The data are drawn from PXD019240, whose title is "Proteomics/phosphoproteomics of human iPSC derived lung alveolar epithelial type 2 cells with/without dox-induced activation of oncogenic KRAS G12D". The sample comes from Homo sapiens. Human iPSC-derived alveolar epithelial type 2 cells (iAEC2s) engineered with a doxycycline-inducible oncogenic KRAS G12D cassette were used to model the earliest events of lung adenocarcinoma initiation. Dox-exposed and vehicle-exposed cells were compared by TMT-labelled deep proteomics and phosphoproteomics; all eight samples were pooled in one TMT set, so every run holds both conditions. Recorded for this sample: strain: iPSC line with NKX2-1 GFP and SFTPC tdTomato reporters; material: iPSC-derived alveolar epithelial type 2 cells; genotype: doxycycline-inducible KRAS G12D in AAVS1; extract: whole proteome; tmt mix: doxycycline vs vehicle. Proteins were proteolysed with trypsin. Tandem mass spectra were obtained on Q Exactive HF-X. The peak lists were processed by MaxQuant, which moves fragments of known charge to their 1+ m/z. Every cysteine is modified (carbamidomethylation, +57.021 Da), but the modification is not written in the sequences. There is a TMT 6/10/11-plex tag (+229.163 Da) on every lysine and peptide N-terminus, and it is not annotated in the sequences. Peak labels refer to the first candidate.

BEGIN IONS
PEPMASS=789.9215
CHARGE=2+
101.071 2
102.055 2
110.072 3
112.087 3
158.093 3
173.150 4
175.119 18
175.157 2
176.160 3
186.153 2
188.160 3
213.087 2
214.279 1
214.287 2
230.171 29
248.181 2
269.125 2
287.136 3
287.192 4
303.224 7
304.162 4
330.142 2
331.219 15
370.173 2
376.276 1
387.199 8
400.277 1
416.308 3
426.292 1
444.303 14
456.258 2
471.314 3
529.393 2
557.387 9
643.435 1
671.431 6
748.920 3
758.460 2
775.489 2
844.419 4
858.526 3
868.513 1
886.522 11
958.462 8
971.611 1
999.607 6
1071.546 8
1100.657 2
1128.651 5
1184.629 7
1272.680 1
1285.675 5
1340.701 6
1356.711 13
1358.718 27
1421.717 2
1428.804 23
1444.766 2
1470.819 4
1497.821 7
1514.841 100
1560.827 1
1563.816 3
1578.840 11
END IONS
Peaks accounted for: imm Q = 101.071, imm E = 102.055, imm R-NH3 = 112.087, y1-NH3 = 158.093, y1 = 175.119, intact tag = 230.171, y2-NH3 = 287.136, a1 = 303.224, y2 = 304.162, int. NSQ = 330.142, b1 = 331.219, y3-CH4SO = 387.199, a2 = 416.308, b2-H2O = 426.292, b2 = 444.303, a3 = 529.393, b3 = 557.387, a4 = 643.435, b4 = 671.431, b5 = 758.460, y7-CH4SO = 844.419, a6 = 858.526, b6-H2O = 868.513, b6 = 886.522, y8-CH4SO = 958.462, a7 = 971.611, b7 = 999.607, y9-CH4SO = 1071.546, a8 = 1100.657, b8 = 1128.651, y10-CH4SO = 1184.629, p = 1578.840
Proposed sequence: TLLNSQLEM(+15.99)ER
Confidence: 0.99
Bond coverage: 10 of 10
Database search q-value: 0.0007
Protein match: TATA element modulatory factor (TMF1, P82094)
Position in protein: 889-899
Organism: Homo sapiens
Observed mass: 1577.828 Da